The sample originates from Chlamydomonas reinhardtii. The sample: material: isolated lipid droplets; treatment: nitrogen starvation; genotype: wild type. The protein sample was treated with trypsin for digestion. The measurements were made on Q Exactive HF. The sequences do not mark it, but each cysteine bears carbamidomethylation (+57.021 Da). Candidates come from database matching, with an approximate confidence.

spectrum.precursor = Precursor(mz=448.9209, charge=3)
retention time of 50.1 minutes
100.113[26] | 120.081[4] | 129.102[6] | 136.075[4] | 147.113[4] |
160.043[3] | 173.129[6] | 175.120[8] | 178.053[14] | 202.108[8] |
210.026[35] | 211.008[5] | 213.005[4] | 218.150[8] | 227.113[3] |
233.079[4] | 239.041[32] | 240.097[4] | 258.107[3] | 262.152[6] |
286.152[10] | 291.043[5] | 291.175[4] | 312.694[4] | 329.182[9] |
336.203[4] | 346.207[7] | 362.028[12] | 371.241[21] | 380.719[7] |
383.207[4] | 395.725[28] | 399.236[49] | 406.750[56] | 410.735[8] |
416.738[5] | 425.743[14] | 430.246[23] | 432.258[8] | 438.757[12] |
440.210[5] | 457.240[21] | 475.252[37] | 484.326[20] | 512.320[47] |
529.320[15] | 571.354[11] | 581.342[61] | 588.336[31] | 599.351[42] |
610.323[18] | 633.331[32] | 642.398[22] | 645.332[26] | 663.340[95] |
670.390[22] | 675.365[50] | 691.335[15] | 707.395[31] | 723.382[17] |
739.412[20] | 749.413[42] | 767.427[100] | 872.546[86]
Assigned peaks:
* 147.113 = y1
* 218.150 = y2
* 346.207 = y3
* 475.252 = y4
* 588.336 = y5
* 675.365 = y6
* 286.152 = b2
* 399.236 = b3
* 512.320 = b4
* 599.351 = b5
* 670.390 = b6
* 129.102 = y1-H2O
* 329.182 = y3-NH3
* 457.240 = y4-H2O
* 581.342 = b5-H2O
* 291.175 = b5-H2O^2
* 739.412 = b7-H2O
* 371.241 = a3
* 484.326 = a4
* 571.354 = a5
* 642.398 = a6
Peptide call: RELLSASLEQAK (very high, 99%)
Mods: none; Precursor error: -0.0 ppm; Bond coverage: 10 of 11; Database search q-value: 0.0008; Protein match: Uncharacterized protein (CHLRE_09g405500v5, A0A2K3DF70); Protein positions: 138-149; Taxon: Chlamydomonas reinhardtii; Observed mass: 1343.741 Da; Order not shown by the fragments: R1-E2